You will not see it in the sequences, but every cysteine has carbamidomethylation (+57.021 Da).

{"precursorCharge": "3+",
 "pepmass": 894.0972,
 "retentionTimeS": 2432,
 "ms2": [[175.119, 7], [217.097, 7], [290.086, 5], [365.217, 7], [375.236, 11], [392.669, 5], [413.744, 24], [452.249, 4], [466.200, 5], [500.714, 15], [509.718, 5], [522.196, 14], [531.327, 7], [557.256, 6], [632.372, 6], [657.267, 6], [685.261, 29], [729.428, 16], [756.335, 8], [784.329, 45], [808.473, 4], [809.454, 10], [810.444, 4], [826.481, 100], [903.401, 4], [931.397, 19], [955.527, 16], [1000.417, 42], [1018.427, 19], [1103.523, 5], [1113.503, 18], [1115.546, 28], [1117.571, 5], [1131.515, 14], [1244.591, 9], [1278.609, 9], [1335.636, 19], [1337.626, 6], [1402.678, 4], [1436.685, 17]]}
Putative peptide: (+26)-HGGEDYVFSLLTGYCEPPTGVSLR (likely, 75%)
Neutral mass: 2679.270 Da
Fragment assignments: y1 (175.12), y7(2+) (365.22), y3 (375.24), b7(2+) (392.67), y8(2+) (413.74), internal PPTGV (452.25), b8(2+) (466.20), b9-H2O(2+) (500.71), b9(2+) (509.72), b5 (522.20), y5 (531.33), b10-H2O(2+) (557.26), y6 (632.37), a6 (657.27), b6 (685.26), y7 (729.43), a7 (756.34), b7 (784.33), y8-H2O (808.47), y8-NH3 (809.45), y8 (826.48), a8 (903.40), b8 (931.40), y9 (955.53), b9-H2O (1000.42), b9 (1018.43), a10 (1103.52), b10-H2O (1113.50), y10 (1115.55), b10 (1131.52), b11 (1244.59), y11 (1278.61), y12 (1335.64), b13 (1402.68), y13 (1436.69)

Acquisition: Organism of origin: Mus musculus. Tissue lysed in RIPA buffer, acetone precipitated, reduced and alkylated, separated by SDS-PAGE, each lane cut into 15 slices and digested in-gel with trypsin; nanoLC-MS/MS on Orbitrap Fusion, 30 min C18 gradient, HCD, data-dependent label-free acquisition. Recorded for this sample: material: cerebral cortex; treatment: naive (no nerve injury); fraction: 5. Protein digestion was performed with trypsin. Acquisition details: instrument Orbitrap Fusion, fragmentation HCD.